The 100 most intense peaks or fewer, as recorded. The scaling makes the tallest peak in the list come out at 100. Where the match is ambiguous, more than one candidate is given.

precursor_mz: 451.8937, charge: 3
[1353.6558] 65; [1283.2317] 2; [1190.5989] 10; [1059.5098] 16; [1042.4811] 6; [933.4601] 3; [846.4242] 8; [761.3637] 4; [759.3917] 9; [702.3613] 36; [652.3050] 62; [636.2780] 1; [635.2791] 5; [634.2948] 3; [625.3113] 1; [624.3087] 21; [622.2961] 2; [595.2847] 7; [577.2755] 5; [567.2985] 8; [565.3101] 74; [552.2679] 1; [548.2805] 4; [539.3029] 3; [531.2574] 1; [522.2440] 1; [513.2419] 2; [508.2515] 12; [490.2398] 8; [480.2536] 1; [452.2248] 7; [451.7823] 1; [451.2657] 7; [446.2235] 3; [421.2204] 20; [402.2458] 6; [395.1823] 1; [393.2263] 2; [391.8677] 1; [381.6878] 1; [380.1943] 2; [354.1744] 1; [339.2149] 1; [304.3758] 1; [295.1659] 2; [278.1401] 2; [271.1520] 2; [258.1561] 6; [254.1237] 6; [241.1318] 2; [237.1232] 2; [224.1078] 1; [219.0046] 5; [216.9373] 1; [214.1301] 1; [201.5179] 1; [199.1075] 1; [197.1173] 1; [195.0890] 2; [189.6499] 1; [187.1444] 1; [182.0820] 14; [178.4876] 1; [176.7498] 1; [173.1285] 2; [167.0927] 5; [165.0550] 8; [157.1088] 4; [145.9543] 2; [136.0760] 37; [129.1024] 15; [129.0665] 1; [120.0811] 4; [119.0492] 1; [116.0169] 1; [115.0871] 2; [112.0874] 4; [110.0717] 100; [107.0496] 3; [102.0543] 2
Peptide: RTYSSGHNRLY, probability 99%
Elemental formula: C58H88N20O18; Calculated monoisotopic mass: 1352.6585 Da; Error: +0.5 ppm; Matched intensity: 71%; Cleavages seen: 8 of 10; Source protein: Polycomb protein SUZ12 (SUZ12, Q15022); Location: 555-565; Residues the ladder does not order: R1-T2, N8-R9
Peak assignments:
  182.08 y1
  295.17 y2
  565.31 y4
  702.36 y5
  759.39 y6
  380.19 y6^2
  846.42 y7
  933.46 y8
  258.16 b2
  421.22 b3
  508.25 b4
  595.28 b5
  652.31 b6
  395.18 b7^2
  1059.51 b9
  548.28 y4-17
  241.13 b2-17
  490.24 b4-18
  577.28 b5-18
  634.29 b6-18
  635.28 b6-17
  1042.48 b9-17
  393.23 a3
  480.25 a4
  624.31 a6
  446.22 prec-17^3
  167.09 internal GH-28
  195.09 internal GH
  271.15 internal NR
  110.07 imm H
  112.09 imm R-17
  136.08 imm Y
  625.31 a6 isotope
  636.28 b6-17 isotope

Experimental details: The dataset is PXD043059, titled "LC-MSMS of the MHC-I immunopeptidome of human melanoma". The sample derives from Homo sapiens. Conditions of this sample: extract: MHC class I immunoprecipitated peptides. Protease: none. Tandem mass spectra were obtained on orbitrap.